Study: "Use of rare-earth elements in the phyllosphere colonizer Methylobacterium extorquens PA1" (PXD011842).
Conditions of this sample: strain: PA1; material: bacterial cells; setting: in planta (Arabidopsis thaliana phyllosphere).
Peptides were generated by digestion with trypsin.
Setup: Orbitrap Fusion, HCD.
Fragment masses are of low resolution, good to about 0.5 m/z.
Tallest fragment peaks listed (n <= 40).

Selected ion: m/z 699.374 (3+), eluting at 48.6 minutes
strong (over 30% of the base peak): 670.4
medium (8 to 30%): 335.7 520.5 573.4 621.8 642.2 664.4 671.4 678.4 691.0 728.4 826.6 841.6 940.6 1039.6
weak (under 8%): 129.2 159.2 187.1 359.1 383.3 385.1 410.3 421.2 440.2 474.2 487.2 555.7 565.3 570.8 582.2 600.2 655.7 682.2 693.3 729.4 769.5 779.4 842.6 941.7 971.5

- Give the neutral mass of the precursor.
  Result 2095.100 Da; calc: (m/z − 1.00728) × 3.

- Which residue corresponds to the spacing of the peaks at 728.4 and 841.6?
  Delta = 113.2; match: leucine or isoleucine (L/I) (residue mass 113.1).

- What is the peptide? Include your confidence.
  1. AGLKSGDVIESVNGVPVNNAR	0.99

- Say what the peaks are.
  670.4  y6
940.6  y9
728.4  b8
664.4  b14^2
671.4  y6 isotope
335.7  y6^2
520.5  y10^2 or b11-H2O^2
826.6  y8
841.6  b9
573.4  y5
1039.6  y10
129.2  b2
769.5  y7
842.6  b9 isotope
421.2  b9^2
729.4  b8 isotope
474.2  y4
941.7  y9 isotope
440.2  b5-NH3

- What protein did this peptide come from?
  Probable periplasmic serine endoprotease DegP-like (TK0001_1702, A0A2N9ALS7), residues 331 to 351 (other genes whose proteins hold it: 2).

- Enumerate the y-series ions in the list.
  y4, y5, y6, y7, y8, y9 and y10.